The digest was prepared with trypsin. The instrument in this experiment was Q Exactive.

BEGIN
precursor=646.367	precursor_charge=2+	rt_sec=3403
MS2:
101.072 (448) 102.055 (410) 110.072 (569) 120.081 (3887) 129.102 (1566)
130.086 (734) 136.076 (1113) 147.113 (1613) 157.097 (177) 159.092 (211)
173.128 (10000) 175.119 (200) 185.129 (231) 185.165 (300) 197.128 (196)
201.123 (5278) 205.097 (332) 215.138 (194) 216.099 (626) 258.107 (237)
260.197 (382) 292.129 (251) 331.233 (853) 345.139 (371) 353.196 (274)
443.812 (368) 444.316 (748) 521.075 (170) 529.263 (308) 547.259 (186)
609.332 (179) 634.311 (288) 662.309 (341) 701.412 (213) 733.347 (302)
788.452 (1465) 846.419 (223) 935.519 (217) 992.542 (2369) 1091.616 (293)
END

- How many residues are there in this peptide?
  A total of 12 residues.

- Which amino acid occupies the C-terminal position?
  The residue is lysine (K).

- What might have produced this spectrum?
  SLVGFSQEIAIK 0.99

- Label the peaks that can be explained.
  - 101.072: imm. Q
- 102.055: imm. E
- 120.081: imm. F
- 129.102: y1-H2O
- 130.086: y1-NH3
- 147.113: y1
- 157.097: VG internal
- 173.128: a2
- 185.129: IA internal
- 201.123: b2
- 205.097: GF internal
- 216.099: SQ internal
- 258.107: QE internal
- 260.197: y2
- 292.129: GFS internal
- 331.233: y3
- 345.139: SQE internal
- 444.316: y4
- 788.452: y7
- 935.519: y8
- 992.542: y9
- 1091.616: y10

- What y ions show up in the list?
  y1, y2, y3, y4, y7, y8, y9 and y10.

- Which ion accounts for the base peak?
  m/z 173.128 represents a2, namely the first 2 residues (SL), charge 1+, minus CO.

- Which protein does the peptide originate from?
  Cell shape-determining protein MreC (mreC, A0A0B7GW27, Treponema phagedenis), residues 106 to 117.